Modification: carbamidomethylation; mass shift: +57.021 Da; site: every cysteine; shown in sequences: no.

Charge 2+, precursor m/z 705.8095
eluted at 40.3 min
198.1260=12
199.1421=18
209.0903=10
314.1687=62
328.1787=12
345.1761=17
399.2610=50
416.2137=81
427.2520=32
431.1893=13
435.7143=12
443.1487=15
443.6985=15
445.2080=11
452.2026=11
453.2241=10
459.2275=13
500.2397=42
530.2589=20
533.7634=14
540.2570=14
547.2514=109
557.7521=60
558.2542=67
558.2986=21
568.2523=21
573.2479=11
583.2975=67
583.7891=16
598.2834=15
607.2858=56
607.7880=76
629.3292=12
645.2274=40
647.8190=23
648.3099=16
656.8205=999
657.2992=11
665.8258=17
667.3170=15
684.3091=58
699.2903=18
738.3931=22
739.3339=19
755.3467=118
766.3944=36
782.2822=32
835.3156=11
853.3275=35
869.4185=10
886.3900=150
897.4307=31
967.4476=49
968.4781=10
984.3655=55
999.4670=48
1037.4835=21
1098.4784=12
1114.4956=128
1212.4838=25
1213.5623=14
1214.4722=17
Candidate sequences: {"VVDLMAHMAS[Phospho]KE": "99%"}
PTMs: phosphorylation on S10; Elemental formula: C56H96N15O21PS2; Calculated monoisotopic mass: 1409.6084 Da; Matched intensity: 87%; Backbone bonds with an ion: 8 of 11; Organism: Homo sapiens; Neutral mass: 1409.604 Da; Order not fixed by the main ion series: S10-E12
Fragment matches: 199.1421 b2 | 314.1687 b3 | 345.1761 y3-H3PO4 | 399.2610 a4 | 416.2137 y4-H3PO4 | 427.2520 b4 | 443.1487 y3 | 443.6985 y8-H3PO4²⁺ | 453.2241 internal LMAH | 459.2275 internal VDLM | 500.2397 y9-H3PO4²⁺ | 547.2514 y5-H3PO4 | 557.7521 y10-H3PO4²⁺ | 558.2542 y10-H3PO4²⁺ iso1 | 558.2986 b5 | 583.2975 b11-H3PO4²⁺ | 607.2858 y11-H3PO4²⁺ | 607.7880 y11-H3PO4²⁺ iso1 | 629.3292 b6 | 645.2274 y5 | 656.8205 p-H3PO4²⁺ | 684.3091 y6-H3PO4 | 738.3931 a7 | 755.3467 y7-H3PO4 | 766.3944 b7 | 782.2822 y6 | 835.3156 y7-H2O | 853.3275 y7 | 886.3900 y8-H3PO4 | 897.4307 b8 | 968.4781 b9 | 984.3655 y8 | 999.4670 y9-H3PO4 | 1037.4835 b10-H3PO4 | 1114.4956 y10-H3PO4 | 1212.4838 y10 | 1213.5623 y11-H3PO4

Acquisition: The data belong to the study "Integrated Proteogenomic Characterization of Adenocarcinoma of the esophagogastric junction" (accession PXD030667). The sample originates from Homo sapiens. Enzyme used for proteolysis: trypsin. Mass spectrometer used: autoflex.